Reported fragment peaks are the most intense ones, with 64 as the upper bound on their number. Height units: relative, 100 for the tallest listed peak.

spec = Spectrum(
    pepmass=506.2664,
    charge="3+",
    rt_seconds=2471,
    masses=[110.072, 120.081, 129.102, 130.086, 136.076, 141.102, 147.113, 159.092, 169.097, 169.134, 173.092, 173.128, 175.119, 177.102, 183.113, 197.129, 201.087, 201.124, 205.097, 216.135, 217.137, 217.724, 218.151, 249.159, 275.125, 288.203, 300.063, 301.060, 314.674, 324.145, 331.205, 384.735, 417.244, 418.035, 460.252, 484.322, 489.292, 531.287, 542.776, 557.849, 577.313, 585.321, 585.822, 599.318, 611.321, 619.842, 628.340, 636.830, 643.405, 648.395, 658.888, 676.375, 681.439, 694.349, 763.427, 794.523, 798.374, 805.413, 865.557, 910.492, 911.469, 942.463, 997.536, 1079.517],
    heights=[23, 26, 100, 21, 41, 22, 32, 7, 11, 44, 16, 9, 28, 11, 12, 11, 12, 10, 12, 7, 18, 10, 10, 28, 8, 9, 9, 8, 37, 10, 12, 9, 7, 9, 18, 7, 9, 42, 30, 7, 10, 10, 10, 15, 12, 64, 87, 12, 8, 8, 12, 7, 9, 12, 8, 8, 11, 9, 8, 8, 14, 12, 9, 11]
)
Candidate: LMGFASFDSTKGKK - 0.90
PTMs: none
Theoretical neutral mass: 1515.7755 Da
Mass error: +1.2 ppm
Bond coverage: 6 of 13
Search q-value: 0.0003
Taxon: Mus musculus
Annotated peaks: y1 = 147.113; y6 = 648.395; y7 = 763.427; y8 = 910.492; y9 = 997.536; y12²⁺ = 636.830; y1-H2O = 129.102; y1-NH3 = 130.086; y11-H2O²⁺ = 599.318; a2 = 217.137; F immonium = 120.081
Looks chimeric with: ASKPMKPAASDLPVPAEGVR, 4+, precursor 506.03. Ions: y1 = 175.119; y3 = 331.205; y4 = 460.252; y5 = 531.287; y6 = 628.340

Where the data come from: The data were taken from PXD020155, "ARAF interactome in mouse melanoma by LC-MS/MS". Sample from Mus musculus. Experimental condition: strain: NRAS-mutated mouse melanoma cells; material: cultured melanoma cells; medium: HAM F-12 with 10% fetal bovine serum; extract: anti-ARAF immunoprecipitation, on-bead tryptic digest. Enzyme used for proteolysis: trypsin. Mass spectrometer: Q Exactive HF-X. Fragmentation method: HCD.